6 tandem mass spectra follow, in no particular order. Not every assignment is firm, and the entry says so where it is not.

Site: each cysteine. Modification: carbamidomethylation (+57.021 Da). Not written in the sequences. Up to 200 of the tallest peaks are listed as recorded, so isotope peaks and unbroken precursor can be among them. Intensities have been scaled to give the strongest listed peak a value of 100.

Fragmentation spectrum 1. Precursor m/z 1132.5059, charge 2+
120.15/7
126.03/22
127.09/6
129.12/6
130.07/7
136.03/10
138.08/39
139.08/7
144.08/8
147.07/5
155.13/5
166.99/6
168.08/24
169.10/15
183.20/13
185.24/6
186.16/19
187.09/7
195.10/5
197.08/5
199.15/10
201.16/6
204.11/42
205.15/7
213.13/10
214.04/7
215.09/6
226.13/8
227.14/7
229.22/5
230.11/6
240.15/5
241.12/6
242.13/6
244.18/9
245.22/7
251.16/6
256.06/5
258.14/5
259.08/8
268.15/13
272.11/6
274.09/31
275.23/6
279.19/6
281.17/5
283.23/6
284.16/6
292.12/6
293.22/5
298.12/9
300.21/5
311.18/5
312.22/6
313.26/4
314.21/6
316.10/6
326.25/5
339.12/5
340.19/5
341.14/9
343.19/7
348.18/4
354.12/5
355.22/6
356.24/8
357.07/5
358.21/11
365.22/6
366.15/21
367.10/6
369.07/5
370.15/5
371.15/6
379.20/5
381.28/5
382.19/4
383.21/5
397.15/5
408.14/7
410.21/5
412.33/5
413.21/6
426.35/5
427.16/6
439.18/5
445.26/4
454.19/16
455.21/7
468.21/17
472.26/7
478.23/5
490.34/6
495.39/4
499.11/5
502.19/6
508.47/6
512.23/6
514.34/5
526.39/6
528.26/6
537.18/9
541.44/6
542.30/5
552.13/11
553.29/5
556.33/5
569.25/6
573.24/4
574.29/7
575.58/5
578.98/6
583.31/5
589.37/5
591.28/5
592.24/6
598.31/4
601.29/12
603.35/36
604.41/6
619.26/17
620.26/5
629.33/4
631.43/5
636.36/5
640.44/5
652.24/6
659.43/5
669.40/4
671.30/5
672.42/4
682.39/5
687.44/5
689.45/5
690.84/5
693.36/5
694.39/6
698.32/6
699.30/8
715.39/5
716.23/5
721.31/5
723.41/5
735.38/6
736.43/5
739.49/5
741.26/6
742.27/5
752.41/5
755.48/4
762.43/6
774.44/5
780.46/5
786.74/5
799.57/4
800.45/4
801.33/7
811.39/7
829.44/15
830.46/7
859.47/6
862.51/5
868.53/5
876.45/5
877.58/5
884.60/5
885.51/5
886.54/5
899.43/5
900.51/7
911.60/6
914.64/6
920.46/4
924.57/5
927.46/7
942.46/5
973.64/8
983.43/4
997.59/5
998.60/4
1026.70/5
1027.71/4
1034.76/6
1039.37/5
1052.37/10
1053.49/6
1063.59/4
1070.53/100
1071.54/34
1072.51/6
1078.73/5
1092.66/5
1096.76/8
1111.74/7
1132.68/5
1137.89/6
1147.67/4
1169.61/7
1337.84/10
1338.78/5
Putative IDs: not identified

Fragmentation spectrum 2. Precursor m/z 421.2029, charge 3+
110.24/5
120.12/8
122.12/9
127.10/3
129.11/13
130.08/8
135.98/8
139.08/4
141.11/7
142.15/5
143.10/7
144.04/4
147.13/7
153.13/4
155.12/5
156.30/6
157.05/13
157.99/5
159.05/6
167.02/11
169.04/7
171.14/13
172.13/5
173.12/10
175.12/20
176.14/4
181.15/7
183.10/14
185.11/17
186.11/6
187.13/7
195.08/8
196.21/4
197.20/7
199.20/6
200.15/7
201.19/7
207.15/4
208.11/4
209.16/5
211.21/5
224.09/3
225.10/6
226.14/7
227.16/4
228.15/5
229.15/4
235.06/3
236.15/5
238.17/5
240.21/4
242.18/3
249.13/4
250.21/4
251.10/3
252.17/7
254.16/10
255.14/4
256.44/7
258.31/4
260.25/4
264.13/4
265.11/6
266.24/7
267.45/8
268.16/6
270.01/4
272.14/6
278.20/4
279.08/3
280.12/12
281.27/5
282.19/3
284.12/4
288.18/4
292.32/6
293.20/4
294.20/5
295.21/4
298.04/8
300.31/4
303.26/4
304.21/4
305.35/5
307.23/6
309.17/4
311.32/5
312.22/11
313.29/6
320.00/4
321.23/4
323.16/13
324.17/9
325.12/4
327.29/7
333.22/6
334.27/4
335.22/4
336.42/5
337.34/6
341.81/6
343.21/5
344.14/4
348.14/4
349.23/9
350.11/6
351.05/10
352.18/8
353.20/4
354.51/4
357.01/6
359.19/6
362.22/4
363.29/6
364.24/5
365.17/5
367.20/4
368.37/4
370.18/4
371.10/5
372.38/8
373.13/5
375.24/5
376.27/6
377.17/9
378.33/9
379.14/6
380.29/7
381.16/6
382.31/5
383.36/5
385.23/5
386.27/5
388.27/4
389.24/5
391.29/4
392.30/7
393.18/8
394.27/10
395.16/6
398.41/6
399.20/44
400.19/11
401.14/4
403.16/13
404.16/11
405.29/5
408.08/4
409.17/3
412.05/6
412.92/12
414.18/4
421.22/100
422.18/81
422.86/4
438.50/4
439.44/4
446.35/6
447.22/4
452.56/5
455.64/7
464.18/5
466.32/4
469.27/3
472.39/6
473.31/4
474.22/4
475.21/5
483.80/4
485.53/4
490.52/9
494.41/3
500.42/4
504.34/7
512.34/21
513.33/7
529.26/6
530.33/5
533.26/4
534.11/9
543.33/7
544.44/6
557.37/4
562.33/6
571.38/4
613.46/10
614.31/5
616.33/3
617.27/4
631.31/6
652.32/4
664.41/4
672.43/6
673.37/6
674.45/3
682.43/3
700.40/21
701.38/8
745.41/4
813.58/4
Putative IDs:
* SPS(ph)PISTLSHR (confidence 85%)
* S(ph)PSPISTLSHR (confidence 15%)
Formula: C50H85N16O20P; Theoretical neutral mass: 1260.5864 Da; Species: Homo sapiens
Ions assigned for the leading candidate: y1 (175.12); b2 (185.11); b3-H3PO4 (254.16); y2 (312.22); y6 2+ or b4-H3PO4 (351.05); y3 (399.20); y3 iso1 (400.19); y4-H2O (494.41); y4 (512.34); y4 iso1 (513.33); y6-H2O (682.43); y6 (700.40); y6 iso1 (701.38)

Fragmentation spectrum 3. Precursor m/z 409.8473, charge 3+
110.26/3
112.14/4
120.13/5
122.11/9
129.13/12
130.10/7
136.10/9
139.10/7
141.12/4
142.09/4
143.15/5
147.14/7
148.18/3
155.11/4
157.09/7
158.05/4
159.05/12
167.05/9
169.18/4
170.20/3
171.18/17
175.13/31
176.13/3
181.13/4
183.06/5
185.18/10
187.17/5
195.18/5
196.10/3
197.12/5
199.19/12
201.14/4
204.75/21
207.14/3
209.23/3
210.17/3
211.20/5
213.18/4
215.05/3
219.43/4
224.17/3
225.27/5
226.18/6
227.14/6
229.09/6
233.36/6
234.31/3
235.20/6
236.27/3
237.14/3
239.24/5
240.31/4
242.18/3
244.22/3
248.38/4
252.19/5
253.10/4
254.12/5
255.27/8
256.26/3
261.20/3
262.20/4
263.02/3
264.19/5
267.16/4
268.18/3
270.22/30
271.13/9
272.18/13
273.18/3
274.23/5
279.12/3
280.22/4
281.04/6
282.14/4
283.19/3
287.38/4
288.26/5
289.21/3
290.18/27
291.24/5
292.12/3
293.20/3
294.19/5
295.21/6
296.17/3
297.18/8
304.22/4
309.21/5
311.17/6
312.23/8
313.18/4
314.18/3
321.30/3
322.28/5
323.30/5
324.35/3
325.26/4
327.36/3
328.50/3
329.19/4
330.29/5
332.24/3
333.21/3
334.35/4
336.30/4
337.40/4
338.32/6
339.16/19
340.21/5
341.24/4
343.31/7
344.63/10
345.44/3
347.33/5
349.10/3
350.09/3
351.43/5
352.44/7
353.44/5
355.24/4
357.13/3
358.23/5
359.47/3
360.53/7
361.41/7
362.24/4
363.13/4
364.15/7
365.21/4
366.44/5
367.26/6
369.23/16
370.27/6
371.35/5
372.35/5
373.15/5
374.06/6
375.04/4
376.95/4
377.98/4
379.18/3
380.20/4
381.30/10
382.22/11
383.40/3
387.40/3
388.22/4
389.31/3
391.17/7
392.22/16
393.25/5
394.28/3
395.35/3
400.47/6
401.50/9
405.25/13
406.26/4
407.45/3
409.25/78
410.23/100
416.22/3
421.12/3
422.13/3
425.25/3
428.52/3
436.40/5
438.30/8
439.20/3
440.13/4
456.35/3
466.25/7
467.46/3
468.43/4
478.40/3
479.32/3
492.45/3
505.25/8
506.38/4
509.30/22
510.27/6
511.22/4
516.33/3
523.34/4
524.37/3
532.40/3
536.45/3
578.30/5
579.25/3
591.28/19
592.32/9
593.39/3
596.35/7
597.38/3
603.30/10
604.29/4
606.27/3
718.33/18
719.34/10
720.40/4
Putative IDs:
* RLS(ph)PSAS(ph)PPR (confidence 90%)
* RLSPS(ph)AS(ph)PPR (confidence 5%)
Formula: C45H80N16O20P2; Theoretical neutral mass: 1226.5210 Da; Species: Homo sapiens
Ions assigned for the leading candidate: a1 (129.13); y1 (175.13); b2 (270.22); y2 (272.18); y3 (369.23); b7-H3PO4 2+ (381.30)

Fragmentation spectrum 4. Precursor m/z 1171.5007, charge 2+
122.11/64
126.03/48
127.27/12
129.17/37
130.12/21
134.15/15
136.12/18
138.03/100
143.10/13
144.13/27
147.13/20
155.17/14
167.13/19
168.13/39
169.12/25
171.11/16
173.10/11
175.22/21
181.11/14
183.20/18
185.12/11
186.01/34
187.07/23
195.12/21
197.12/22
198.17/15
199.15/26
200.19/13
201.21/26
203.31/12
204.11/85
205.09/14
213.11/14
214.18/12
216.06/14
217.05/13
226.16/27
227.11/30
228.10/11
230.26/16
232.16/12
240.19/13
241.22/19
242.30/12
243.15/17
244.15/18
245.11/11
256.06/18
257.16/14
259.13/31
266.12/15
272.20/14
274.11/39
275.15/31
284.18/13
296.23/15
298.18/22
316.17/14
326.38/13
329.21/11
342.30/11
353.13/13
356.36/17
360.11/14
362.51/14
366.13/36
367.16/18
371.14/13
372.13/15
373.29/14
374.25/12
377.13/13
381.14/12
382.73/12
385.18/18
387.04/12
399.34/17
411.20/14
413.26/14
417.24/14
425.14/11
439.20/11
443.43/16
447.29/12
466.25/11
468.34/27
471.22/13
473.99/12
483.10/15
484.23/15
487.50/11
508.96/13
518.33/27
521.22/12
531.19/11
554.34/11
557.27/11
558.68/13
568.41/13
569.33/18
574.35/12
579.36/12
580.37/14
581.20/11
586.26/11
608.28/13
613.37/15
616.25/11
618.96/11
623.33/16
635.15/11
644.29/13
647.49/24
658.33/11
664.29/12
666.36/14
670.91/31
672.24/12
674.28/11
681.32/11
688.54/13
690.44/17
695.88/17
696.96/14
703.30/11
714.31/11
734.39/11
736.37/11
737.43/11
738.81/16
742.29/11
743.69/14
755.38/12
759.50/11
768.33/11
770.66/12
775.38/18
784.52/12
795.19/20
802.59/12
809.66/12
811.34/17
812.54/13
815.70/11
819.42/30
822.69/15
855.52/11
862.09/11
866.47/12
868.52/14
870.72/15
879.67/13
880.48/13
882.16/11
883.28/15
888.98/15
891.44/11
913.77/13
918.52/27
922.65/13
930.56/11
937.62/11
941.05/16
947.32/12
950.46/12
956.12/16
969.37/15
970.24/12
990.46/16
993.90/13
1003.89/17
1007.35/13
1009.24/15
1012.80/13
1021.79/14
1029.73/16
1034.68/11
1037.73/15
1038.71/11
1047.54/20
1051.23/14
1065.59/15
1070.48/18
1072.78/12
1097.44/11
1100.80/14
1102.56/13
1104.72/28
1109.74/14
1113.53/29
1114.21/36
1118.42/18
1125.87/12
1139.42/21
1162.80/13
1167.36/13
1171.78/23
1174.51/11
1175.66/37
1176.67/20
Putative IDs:
* DSLTS(ph)PEDELGAEVGDEAGDKK (confidence 85%)
* DSLT(ph)SPEDELGAEVGDEAGDKK (confidence 10%)
Formula: C92H149N24O45P; Theoretical neutral mass: 2340.9846 Da; Species: Homo sapiens
Ions assigned for the leading candidate: y1-H2O (129.17); y1 (147.13); b2-H2O (185.12); b3-H2O (298.18); b3 (316.17); b4 (417.24); y4 (447.29); y5 (518.33); b6 (681.32); y8 (819.42); y9 (918.52); y10 (1047.54); y21 2+ (1114.21); y12 (1175.66); y12 iso1 (1176.67)

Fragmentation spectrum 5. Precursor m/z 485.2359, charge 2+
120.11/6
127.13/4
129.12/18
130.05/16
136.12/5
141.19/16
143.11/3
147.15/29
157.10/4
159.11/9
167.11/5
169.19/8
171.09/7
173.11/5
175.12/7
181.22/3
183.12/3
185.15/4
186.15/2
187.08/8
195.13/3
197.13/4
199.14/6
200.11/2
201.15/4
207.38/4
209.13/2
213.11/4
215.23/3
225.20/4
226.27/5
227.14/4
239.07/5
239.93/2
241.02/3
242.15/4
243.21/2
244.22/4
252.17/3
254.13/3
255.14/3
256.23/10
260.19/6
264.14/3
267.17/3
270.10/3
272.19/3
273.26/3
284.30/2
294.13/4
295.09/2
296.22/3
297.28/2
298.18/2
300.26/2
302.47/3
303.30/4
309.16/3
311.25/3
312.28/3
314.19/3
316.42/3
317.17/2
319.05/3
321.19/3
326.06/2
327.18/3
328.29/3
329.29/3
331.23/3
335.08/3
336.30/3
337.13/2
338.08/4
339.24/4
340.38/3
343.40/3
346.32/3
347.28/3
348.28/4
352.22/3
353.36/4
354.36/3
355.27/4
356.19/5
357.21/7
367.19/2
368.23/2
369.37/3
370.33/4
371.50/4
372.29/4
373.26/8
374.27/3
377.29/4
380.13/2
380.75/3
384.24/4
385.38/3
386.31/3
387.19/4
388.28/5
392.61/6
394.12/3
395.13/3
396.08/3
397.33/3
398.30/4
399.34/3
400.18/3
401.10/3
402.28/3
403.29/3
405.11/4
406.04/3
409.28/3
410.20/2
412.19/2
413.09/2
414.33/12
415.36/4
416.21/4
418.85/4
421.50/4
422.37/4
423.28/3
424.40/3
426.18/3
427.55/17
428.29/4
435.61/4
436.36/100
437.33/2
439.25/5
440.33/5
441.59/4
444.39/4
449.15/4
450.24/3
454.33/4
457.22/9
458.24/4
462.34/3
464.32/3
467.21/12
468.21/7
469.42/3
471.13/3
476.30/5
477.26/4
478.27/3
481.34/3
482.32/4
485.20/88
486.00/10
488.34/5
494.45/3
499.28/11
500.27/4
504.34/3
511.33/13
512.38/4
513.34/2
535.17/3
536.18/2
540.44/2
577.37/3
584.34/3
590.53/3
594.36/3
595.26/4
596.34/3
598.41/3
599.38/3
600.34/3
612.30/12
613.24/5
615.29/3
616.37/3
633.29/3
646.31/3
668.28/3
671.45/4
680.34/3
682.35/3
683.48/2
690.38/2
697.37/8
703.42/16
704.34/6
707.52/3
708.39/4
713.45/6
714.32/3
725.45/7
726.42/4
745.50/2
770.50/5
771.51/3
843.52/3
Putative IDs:
* S(ph)VSQDLIK (confidence 90%)
* SVS(ph)QDLIK (confidence 10%)
Formula: C38H69N10O17P; Theoretical neutral mass: 968.4580 Da; Species: Homo sapiens
Ions assigned for the leading candidate: y1-H2O (129.12); y1 (147.15); b2-H3PO4 (169.19); b3-H3PO4 (256.23); y2 (260.19); y3 (373.26); b4-H3PO4 (384.24); p-H3PO4 2+ (436.36); b5-H3PO4 (499.28); b5-H3PO4 iso1 (500.27); b6-H3PO4 (612.30); b6-H3PO4 iso1 (613.24); y6 (703.42); y6 iso1 (704.34)

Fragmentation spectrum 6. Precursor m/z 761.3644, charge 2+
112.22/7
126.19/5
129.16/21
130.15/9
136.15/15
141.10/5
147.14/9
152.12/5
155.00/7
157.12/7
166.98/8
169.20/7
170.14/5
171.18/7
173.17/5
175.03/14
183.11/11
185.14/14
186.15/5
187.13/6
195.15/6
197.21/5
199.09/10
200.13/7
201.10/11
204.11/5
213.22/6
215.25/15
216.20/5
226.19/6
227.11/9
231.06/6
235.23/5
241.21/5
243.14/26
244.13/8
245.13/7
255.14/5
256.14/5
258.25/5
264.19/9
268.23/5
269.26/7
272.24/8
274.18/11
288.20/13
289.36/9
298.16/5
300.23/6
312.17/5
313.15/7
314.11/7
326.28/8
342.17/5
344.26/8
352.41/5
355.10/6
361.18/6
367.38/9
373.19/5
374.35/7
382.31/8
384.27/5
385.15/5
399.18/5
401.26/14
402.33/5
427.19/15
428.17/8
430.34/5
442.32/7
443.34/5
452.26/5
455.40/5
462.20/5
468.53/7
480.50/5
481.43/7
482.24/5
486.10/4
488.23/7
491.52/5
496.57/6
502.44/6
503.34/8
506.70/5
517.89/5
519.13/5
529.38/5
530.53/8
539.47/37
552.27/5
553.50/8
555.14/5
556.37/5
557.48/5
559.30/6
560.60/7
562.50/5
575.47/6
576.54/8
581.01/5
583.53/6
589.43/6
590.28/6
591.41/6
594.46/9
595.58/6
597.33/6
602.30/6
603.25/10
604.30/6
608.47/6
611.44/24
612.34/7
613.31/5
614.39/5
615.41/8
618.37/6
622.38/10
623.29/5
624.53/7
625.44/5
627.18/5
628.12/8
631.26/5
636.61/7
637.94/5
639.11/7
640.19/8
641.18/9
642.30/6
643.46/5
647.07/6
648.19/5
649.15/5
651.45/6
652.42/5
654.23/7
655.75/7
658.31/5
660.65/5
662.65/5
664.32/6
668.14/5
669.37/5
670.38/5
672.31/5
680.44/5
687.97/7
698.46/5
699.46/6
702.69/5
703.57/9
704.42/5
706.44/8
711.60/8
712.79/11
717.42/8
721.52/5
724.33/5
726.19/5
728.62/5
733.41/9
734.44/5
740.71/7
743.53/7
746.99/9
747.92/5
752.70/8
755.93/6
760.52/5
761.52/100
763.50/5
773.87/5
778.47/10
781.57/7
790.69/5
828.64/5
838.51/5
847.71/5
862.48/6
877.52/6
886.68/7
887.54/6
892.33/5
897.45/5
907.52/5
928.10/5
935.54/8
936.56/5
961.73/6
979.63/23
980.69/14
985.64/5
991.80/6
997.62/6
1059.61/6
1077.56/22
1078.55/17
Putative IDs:
* LETTPTTS(ph)PLPER (confidence 90%)
* LETTPTT(ph)SPLPER (confidence 5%)
Formula: C62H105N16O26P; Theoretical neutral mass: 1520.7124 Da; Species: Homo sapiens
Ions assigned for the leading candidate: y1-H2O (157.12); y1 (175.03); a2 (215.25); b2 (243.14); b3-H2O (326.28); b3 (344.26); y3 (401.26); y3 iso1 (402.33); b4-H2O (427.19); y9 2+ (539.47); y5 (611.44); y5 iso1 (612.34); y6-H3PO4 (680.44); p-H3PO4 2+ (712.79); y6 (778.47); y9-H3PO4 (979.63); y9-H3PO4 iso1 (980.69); y9 (1077.56); y9 iso1 (1078.55)

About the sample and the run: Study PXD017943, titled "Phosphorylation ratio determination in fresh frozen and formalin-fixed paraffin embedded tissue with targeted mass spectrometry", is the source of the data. Sample origin: Homo sapiens. Which instrument? Orbitrap Fusion Lumos. MS2 resolution: low (0.5 m/z tolerance).